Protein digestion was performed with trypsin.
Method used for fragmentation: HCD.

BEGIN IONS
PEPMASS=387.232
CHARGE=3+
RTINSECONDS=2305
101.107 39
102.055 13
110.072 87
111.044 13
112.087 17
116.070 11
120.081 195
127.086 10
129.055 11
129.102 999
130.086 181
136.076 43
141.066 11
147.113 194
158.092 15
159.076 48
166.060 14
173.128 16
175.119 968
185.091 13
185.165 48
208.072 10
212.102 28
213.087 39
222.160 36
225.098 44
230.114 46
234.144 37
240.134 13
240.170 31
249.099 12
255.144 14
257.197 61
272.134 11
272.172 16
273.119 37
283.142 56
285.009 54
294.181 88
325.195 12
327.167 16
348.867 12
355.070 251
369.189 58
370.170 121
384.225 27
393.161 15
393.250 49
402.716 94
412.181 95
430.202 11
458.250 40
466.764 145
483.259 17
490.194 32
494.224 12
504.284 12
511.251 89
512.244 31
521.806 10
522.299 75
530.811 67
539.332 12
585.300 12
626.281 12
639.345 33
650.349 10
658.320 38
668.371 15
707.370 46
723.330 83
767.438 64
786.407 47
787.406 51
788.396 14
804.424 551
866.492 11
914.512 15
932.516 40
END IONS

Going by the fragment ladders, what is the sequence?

Precursor (3+) at m/z 387.232: neutral mass 1158.674 Da.

y series, C-terminal residue first, counted from water plus a proton (19.018):
y1 147.113: +128.095 = K
y2 294.181: +147.068 = F
y3 393.250: +99.069 = V
y4 522.299: +129.049 = E
y5 650.349: +128.050 = Q
y6 707.370: +57.021 = G
y7 804.424: +97.054 = P
y8 932.516: +128.092 = K
Gap between the last y ion and the whole peptide (MH+): 227.17 = maybe K + V; order not shown

The steps fix [227.17 Da]KPGQEVFK, where a mass stands for residues that they leave open.

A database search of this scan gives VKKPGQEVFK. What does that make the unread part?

VK accounts for the 227.17 gap (calc. 227.163).
The whole peptide comes to 1158.676 Da, against 1158.674 measured.

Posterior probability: 0.99
Fragment ions: 147.113 y1, 294.181 y2, 393.250 y3, 522.299 y4, 650.349 y5, 707.370 y6, 804.424 y7, 402.716 y7^2+, 932.516 y8, 466.764 y8^2+, 530.811 y9^2+, 767.438 b7, 384.225 b7^2+, 129.102 y1-H2O, 130.086 y1-NH3, 504.284 y4-H2O, 786.407 y7-H2O, 787.406 y7-NH3, 914.512 y8-H2O, 458.250 y8-NH3^2+, 521.806 y9-H2O^2+, 412.181 int. PGQE, 511.251 int. PGQEV, 658.320 int. PGQEVF, 101.107 imm K, 102.055 imm E, 120.081 imm F